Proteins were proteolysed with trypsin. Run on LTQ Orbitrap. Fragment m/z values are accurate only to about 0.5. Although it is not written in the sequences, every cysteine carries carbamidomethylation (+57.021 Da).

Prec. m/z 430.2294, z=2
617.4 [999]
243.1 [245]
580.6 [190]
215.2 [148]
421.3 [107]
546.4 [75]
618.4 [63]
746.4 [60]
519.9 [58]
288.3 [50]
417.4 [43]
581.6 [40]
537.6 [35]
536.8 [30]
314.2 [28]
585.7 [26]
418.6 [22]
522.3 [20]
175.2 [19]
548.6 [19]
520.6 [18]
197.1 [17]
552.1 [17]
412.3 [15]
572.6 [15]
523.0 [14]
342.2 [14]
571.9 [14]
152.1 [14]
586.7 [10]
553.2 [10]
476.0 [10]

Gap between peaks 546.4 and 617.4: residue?
The gap equals 71.0 and corresponds to alanine (A), which has a residue mass of 71.0.

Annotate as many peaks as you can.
{"175.2": "y1", "288.3": "y2", "417.4": "y3", "546.4": "y4", "617.4": "y5", "746.4": "y6", "243.1": "b2", "314.2": "b3", "215.2": "a2", "421.3": "precursor-H2O^2+", "618.4": "y5 isotope"}

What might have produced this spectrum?
1) LEAEELR, 99%

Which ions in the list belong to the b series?
b2 and b3.

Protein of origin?
Insulinase containing protein, expressed (LOC_Os03g21810, Q10LS9), residues 967 to 973; it is shared, with other genes numbering 1.